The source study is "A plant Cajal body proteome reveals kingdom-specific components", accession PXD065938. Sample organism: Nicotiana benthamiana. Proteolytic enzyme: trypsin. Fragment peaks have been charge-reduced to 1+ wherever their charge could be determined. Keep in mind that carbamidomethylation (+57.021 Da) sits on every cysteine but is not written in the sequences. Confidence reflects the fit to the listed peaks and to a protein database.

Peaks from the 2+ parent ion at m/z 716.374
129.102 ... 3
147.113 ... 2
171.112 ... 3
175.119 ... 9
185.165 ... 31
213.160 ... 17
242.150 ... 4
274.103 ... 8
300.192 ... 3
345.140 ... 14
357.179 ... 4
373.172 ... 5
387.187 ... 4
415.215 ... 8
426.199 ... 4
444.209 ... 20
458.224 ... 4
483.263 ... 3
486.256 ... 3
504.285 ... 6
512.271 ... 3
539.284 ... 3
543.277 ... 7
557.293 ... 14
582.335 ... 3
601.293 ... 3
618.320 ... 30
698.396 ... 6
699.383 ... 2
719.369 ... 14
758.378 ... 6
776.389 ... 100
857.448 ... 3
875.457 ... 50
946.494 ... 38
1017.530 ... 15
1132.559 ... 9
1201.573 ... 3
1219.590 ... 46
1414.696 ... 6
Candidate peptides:
#1 VISDAAVGTPATSSR (very high)
PTMs: none
Share of listed intensity explained: 89%
Cleavages seen: 9 of 14
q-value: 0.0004
Fragment matches: [(175.12, "y1"), (618.32, "y6"), (719.37, "y7"), (776.39, "y8"), (875.46, "y9"), (946.49, "y10"), (1017.53, "y11"), (1132.56, "y12"), (1219.59, "y13"), (213.16, "b2"), (300.19, "b3"), (415.22, "b4"), (486.26, "b5"), (557.29, "b6"), (601.29, "y6-NH3"), (758.38, "y8-H2O"), (857.45, "y9-H2O"), (1201.57, "y13-H2O"), (539.28, "b6-H2O"), (185.17, "a2"), (171.11, "internal AV"), (242.15, "internal AAV"), (274.10, "internal SDA"), (345.14, "internal SDAA"), (357.18, "internal DAAV"), (387.19, "internal ISDA"), (444.21, "internal PATSS")]